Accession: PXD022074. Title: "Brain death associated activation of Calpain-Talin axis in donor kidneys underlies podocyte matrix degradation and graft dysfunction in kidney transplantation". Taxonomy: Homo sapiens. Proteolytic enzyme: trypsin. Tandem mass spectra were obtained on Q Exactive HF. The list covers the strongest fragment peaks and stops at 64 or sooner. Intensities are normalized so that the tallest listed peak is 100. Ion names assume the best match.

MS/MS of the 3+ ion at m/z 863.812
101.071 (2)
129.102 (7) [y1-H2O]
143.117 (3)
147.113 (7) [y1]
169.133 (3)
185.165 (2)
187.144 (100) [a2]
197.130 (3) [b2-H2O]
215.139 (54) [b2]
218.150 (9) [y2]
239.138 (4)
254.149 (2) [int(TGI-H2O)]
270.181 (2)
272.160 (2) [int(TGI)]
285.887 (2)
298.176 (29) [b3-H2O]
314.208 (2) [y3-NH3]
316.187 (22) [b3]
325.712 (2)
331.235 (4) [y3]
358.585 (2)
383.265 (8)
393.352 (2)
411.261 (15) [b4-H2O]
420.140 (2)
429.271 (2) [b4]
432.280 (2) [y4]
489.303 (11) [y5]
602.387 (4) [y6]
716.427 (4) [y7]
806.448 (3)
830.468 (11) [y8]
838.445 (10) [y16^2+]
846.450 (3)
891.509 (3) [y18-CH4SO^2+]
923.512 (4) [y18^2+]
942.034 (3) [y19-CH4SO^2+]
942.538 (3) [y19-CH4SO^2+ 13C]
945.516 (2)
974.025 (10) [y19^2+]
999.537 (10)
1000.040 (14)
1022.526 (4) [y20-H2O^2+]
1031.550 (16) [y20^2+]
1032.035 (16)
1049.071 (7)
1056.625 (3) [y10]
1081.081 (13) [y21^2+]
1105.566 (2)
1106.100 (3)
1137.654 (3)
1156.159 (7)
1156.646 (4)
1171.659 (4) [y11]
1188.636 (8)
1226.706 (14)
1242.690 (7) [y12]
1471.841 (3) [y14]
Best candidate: TLTIVDTGIGM[Oxidation]TKADLINNLGTIAK
Estimated confidence: 50%
Competing matches: TLTLVDTGIGM[Oxidation]TKADLINNLGTIAK, 50%
I/L variants: identical fragment masses.
Precursor neutral mass: 2588.414 Da